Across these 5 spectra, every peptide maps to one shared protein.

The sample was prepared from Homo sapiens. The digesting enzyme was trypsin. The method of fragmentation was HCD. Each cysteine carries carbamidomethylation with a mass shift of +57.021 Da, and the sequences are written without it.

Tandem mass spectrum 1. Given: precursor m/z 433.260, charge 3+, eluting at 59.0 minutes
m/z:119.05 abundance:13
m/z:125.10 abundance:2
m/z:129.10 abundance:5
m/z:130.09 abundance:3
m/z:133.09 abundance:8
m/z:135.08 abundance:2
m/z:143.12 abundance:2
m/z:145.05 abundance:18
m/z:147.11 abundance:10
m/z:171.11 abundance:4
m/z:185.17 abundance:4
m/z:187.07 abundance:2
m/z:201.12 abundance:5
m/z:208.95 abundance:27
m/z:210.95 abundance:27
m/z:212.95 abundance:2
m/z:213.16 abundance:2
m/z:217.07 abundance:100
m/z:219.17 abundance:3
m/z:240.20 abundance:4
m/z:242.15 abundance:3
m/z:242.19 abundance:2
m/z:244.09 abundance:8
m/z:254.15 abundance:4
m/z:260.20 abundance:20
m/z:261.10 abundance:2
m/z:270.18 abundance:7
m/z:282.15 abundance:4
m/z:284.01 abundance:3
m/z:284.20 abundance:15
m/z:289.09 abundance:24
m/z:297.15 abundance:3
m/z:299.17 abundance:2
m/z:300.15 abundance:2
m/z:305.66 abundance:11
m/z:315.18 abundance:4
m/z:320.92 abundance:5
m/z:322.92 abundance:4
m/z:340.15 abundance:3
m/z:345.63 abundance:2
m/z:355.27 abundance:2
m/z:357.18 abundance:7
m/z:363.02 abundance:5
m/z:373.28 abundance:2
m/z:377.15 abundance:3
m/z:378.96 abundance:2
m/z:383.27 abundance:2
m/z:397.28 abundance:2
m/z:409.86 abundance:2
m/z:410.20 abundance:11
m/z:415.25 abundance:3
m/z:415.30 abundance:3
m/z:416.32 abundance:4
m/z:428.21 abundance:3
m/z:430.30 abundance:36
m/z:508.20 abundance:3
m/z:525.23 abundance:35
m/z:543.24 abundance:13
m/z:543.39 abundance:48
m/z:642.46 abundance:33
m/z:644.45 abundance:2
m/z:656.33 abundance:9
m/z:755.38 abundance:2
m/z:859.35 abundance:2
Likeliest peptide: EGLQDIVIGIIK, probability 0.90
Assignments: 129.10: y1-18, 130.09: y1-17, 147.11: y1, 187.07: b2, 242.19: y2-18, 260.20: y2, 270.18: int VIG, 282.15: b3-18, 284.20: int IGI, 299.17: int GLQ, 300.15: b3, 355.27: y3-18, 357.18: int LQD, 373.28: y3, 383.27: int IVIG, 397.28: int IGII, 410.20: b4-18, 428.21: b4, 430.30: y4, 525.23: b5-18, 543.24: b5, 543.39: y5, 642.46: y6, 656.33: b6, 755.38: b7

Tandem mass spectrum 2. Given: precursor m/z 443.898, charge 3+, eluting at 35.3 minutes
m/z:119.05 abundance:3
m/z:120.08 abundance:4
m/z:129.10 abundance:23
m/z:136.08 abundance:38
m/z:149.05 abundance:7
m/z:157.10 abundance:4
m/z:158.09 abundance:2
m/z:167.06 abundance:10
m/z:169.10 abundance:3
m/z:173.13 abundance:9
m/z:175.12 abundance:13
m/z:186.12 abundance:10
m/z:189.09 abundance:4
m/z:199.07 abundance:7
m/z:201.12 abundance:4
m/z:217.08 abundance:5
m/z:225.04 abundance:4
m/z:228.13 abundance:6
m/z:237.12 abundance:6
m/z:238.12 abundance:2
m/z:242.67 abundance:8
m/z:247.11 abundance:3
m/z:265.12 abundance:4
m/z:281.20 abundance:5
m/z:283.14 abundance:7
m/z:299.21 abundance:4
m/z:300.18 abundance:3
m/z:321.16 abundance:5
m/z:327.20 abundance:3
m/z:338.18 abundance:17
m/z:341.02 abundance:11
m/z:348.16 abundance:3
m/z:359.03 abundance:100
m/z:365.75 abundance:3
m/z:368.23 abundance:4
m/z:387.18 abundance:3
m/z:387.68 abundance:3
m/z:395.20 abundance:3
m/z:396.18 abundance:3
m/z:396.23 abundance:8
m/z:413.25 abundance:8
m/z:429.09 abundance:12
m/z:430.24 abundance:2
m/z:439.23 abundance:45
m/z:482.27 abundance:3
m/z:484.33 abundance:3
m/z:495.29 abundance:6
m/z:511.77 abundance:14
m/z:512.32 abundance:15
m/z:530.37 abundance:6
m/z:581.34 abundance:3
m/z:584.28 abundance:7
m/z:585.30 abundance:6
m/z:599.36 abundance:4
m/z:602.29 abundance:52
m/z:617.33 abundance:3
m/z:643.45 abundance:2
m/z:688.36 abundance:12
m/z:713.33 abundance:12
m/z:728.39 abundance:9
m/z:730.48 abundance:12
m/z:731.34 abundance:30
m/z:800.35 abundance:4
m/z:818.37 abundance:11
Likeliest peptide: GKINVSEYTYR, probability 0.99
Assignments: 136.08: immonium Y, 158.09: y1-17, 169.10: b2-17, 175.12: y1, 186.12: b2, 189.09: int SE-28, 199.07: int SE-18, 217.08: int SE, 228.13: int IN, 237.12: int YT-28, 247.11: int YT-18, 265.12: int YT, 281.20: b3-18, 299.21: b3, 300.18: b6(2+), 321.16: y2-17, 327.20: int INV, 338.18: y2, 413.25: b4, 439.23: y3, 484.33: a5, 495.29: b5-17, 512.32: b5, 581.34: b6-18, 584.28: y4-18, 599.36: b6, 602.29: y4, 713.33: y5-18, 728.39: b7, 731.34: y5, 818.37: y6

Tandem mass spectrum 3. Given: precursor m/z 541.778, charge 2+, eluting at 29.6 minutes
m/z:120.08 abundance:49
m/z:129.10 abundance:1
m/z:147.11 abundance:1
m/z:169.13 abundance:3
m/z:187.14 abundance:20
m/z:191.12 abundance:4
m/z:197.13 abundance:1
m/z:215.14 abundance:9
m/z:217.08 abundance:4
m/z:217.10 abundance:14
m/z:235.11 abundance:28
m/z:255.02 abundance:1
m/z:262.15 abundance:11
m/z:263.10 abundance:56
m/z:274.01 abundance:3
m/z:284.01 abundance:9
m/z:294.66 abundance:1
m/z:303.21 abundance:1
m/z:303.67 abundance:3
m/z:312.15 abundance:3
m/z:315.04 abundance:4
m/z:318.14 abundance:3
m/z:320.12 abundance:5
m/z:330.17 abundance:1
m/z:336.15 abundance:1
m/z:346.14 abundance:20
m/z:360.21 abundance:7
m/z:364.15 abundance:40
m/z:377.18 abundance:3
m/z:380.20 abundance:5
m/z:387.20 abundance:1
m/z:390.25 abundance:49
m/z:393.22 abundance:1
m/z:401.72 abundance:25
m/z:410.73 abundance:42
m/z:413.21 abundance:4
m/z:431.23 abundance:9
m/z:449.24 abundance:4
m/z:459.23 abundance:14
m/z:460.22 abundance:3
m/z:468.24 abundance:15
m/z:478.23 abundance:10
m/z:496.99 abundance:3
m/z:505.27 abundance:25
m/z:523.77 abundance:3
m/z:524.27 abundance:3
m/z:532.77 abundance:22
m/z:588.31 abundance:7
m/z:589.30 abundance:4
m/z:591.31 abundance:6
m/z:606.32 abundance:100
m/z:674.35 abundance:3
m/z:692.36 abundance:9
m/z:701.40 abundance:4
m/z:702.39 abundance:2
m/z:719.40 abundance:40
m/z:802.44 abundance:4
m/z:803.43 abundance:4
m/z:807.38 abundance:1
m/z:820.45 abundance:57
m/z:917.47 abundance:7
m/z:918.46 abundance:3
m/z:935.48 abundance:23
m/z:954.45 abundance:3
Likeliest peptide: FDTLTDSRK, probability 0.99
Assignments: 120.08: immonium F, 129.10: y1-18, 147.11: y1, 187.14: int TL-28, 197.13: int TL-18, 215.14: int TL, 217.08: int DT, 235.11: a2, 263.10: b2, 294.66: y5-18(2+), 303.21: y2, 303.67: y5(2+), 312.15: int DTL-18, 330.17: int DTL, 336.15: a3, 346.14: b3-18, 360.21: y6(2+), 364.15: b3, 390.25: y3, 401.72: y7-18(2+), 410.73: y7(2+), 459.23: y8-18(2+), 468.24: y8(2+), 505.27: y4, 532.77: prec-18(2+), 588.31: y5-18, 606.32: y5, 701.40: y6-18, 719.40: y6, 802.44: y7-18, 803.43: y7-17, 820.45: y7, 917.47: y8-18, 918.46: y8-17, 935.48: y8

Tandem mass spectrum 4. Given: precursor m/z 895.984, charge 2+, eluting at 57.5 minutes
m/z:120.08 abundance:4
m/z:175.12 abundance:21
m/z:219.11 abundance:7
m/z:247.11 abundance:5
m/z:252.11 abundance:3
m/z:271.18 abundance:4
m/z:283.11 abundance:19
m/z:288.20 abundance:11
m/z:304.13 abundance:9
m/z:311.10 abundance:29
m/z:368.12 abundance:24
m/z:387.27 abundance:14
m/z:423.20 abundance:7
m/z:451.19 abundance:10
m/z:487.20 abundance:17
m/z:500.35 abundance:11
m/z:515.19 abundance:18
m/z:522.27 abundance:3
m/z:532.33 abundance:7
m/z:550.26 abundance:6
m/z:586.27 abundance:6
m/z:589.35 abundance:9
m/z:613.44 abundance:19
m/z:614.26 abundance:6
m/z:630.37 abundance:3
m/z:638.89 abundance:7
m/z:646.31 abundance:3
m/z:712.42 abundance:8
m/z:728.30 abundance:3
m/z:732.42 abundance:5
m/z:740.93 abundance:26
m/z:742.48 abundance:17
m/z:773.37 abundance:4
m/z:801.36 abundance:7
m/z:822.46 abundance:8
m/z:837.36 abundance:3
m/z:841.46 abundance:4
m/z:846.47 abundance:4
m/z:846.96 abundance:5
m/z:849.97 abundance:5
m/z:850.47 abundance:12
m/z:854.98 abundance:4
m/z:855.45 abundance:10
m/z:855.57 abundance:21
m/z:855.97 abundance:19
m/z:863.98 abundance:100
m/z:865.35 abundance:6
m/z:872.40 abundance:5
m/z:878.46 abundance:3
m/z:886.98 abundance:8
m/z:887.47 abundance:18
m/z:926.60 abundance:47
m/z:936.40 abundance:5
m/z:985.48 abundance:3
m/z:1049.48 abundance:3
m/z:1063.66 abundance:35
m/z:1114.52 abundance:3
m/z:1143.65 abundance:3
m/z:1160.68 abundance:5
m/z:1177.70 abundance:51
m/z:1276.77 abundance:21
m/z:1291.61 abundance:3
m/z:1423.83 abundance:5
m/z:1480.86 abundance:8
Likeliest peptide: M[+15.9949]YGFVNHALELLVIR, probability 0.99
Assignments: 120.08: immonium F, 175.12: y1, 247.11: b2-64, 252.11: int NH, 271.18: y2-17, 283.11: a2, 288.20: y2, 304.13: b3-64, 311.10: b2, 368.12: b3, 387.27: y3, 451.19: b4-64, 487.20: a4, 500.35: y4, 515.19: b4, 532.33: y9(2+), 550.26: b5-64, 586.27: a5, 589.35: y10(2+), 613.44: y5, 614.26: b5, 630.37: y11-17(2+), 638.89: y11(2+), 646.31: b11(2+), 712.42: y12(2+), 728.30: b6, 732.42: y13-17(2+), 740.93: y13(2+), 742.48: y6, 801.36: b7-64, 822.46: y14(2+), 837.36: a7, 855.57: y7, 863.98: prec-64(2+), 865.35: b7, 872.40: b8-64, 886.98: prec-18(2+), 887.47: prec-17(2+), 926.60: y8, 936.40: b8, 985.48: b9-64, 1049.48: b9, 1063.66: y9, 1114.52: b10-64, 1160.68: y10-17, 1177.70: y10, 1276.77: y11, 1291.61: b11, 1423.83: y12, 1480.86: y13

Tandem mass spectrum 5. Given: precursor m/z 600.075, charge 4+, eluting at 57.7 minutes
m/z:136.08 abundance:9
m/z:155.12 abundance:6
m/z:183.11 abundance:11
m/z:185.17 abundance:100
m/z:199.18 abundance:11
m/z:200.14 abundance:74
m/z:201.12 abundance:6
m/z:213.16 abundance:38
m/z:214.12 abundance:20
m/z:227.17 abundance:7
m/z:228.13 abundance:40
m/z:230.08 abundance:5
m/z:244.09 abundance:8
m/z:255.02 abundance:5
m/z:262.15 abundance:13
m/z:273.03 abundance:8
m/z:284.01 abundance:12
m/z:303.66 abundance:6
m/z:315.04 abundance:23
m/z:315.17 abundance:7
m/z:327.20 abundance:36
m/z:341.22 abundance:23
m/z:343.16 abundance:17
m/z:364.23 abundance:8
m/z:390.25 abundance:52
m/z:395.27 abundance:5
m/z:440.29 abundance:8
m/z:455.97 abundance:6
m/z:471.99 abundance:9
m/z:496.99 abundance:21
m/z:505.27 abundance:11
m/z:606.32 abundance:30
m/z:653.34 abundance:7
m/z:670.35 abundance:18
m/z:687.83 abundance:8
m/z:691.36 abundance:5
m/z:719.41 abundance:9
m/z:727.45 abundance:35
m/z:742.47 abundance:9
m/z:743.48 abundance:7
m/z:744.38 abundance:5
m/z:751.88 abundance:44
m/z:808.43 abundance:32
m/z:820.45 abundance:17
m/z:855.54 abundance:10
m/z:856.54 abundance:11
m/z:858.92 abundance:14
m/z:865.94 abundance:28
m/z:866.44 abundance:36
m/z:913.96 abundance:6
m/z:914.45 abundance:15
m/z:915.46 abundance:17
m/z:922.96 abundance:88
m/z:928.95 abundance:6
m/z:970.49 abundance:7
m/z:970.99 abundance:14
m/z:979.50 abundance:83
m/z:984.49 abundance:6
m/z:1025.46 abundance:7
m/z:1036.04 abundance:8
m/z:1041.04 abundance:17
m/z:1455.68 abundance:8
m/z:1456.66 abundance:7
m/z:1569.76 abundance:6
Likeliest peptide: IVNLLNDLYTRFDTLTDSRK, probability 0.99
Assignments: 136.08: immonium Y, 185.17: a2, 199.18: int LL-28, 200.14: int NL-28, 213.16: b2, 214.12: int VN, 227.17: int LL, 228.13: int NL, 230.08: int ND, 303.66: y5(2+), 327.20: b3, 341.22: int NLL, 343.16: int LND, 390.25: y3, 440.29: b4, 505.27: y4, 606.32: y5, 653.34: y16(3+), 670.35: y11(2+), 719.41: y6, 751.88: y12(2+), 808.43: y13(2+), 820.45: y7, 865.94: y14(2+), 866.44: y14(2+) iso1, 913.96: y15-18(2+), 914.45: y15-17(2+), 922.96: y15(2+), 970.49: y16-18(2+), 970.99: y16-17(2+), 979.50: y16(2+), 1036.04: y17(2+)

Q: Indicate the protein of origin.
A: Guanylate cyclase soluble subunit beta-1 (GUCY1B1, Q02153).

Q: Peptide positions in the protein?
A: MYGFVNHALELLVIR (1-15), EGLQDIVIGIIK (140-151), IVNLLNDLYTRFDTLTDSRK (446-465), FDTLTDSRK (457-465), GKINVSEYTYR (560-570).

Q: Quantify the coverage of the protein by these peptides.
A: Together they cover 58 out of 619 residues (9%).